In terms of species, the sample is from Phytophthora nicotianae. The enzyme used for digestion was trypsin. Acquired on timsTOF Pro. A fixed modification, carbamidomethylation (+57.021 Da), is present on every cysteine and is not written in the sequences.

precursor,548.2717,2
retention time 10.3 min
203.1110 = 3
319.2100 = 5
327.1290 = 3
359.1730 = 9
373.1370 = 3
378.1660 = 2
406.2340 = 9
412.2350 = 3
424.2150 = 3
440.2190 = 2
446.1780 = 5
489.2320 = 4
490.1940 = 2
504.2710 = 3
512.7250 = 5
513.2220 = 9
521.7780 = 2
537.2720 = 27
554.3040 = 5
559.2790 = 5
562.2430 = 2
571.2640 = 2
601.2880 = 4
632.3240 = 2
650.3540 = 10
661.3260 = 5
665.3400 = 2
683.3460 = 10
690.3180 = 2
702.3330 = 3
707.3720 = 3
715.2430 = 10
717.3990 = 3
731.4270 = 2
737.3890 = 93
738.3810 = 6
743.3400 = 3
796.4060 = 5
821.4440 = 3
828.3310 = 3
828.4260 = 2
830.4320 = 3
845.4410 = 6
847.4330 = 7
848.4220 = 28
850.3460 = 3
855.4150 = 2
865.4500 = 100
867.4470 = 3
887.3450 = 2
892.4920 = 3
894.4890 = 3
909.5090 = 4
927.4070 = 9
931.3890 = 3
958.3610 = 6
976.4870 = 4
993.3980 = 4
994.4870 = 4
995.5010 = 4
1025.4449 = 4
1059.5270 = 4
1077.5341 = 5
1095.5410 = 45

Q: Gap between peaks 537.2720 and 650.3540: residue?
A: With a residue mass of 113.0841, leucine or isoleucine (L/I) matches the gap of 113.0820.

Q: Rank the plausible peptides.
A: TEQSLMSTAK - 99%

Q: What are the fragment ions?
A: [(406.23, "y4"), (424.22, "y8-H2O^2+"), (489.23, "y9-NH3^2+"), (537.27, "y5"), (559.28, "b5"), (650.35, "y6"), (690.32, "b6"), (737.39, "y7"), (847.43, "y8-H2O"), (848.42, "y8-NH3"), (865.45, "y8"), (976.49, "y9-H2O"), (994.49, "y9"), (1095.54, "parent")]

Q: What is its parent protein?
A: Sec20 C-terminal domain-containing protein (L914_10018, W2NAR8), residues 133 to 142; number of other genes with the same peptide: 2.

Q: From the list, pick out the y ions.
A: y4, y5, y6, y7, y8 and y9.